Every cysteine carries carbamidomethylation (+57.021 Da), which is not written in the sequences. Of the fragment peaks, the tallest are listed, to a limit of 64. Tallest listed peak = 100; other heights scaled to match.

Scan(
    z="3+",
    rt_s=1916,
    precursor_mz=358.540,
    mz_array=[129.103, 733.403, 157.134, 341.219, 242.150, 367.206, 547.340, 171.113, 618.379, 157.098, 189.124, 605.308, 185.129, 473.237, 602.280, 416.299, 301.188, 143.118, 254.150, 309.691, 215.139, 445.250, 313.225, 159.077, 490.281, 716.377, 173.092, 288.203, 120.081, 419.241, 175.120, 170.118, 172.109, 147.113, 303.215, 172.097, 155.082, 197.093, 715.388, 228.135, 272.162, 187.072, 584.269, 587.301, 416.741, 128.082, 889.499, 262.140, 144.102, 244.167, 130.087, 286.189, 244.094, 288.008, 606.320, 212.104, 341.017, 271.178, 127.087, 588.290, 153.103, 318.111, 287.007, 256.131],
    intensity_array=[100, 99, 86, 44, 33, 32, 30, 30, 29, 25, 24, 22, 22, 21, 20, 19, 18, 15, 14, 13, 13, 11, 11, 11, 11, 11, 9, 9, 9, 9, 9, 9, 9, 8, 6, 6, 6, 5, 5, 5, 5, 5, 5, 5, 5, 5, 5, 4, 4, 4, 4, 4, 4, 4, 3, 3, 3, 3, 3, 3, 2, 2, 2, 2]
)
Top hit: ALGVN[+0.9840]AMLRK, probability 90%
Modified residues: deamidation on N5
Matched intensity: 69%
Taxon: Homo sapiens
Residues the ladder does not order: A1-L2
Ion assignments: {"129.103": "y1-H2O", "130.087": "y1-NH3", "143.118": "int. LG-CO", "147.113": "y1", "157.098": "int. GV", "157.134": "a2", "159.077": "int. N[+0.9840]A-CO", "171.113": "int. LG", "185.129": "b2", "187.072": "int. N[+0.9840]A", "242.150": "b3", "286.189": "y2-NH3", "303.215": "y2", "309.691": "y5^2", "313.225": "a4", "318.111": "int. N[+0.9840]AM", "341.219": "b4", "367.206": "y6^2", "416.299": "y3", "416.741": "y7^2", "445.250": "y8^2", "547.340": "y4", "618.379": "y5", "716.377": "y6-NH3", "733.403": "y6", "889.499": "y8"}

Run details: The biological source of the sample is Homo sapiens. Proteolysis was carried out with trypsin. Fragmented using HCD.